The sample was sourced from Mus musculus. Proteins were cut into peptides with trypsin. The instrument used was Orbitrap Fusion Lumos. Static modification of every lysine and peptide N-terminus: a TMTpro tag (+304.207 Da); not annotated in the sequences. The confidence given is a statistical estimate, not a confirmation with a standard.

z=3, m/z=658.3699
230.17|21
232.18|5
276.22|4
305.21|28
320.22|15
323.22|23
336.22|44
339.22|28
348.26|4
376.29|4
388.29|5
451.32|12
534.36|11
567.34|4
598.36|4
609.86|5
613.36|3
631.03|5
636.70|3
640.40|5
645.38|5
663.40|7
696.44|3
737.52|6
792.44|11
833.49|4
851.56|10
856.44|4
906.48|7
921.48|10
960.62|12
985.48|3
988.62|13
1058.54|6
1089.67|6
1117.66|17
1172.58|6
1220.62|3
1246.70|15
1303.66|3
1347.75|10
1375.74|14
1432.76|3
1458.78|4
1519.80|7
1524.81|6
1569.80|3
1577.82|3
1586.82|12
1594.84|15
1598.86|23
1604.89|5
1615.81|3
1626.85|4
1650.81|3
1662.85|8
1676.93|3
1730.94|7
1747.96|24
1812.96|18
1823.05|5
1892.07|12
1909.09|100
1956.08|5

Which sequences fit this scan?
KNHEEEM[Oxidation]K
Confidence: 0.99

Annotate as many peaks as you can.
305.21 tag ion
451.32 y1
534.36 y2-CH4SO
598.36 y2
663.40 y3-CH4SO
737.52 b1
792.44 y4-CH4SO
851.56 b2
856.44 y4
921.48 y5-CH4SO
960.62 a3
985.48 y5
988.62 b3
1058.54 y6-CH4SO
1089.67 a4
1117.66 b4
1172.58 y7-CH4SO
1246.70 b5
1347.75 a6
1375.74 b6
1458.78 b7-CH4SO

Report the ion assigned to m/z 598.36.
m/z 598.36 = y2; the last 2 residues (MK), charge 1+.

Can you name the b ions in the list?
b1, b2, b3, b4, b5 and b6.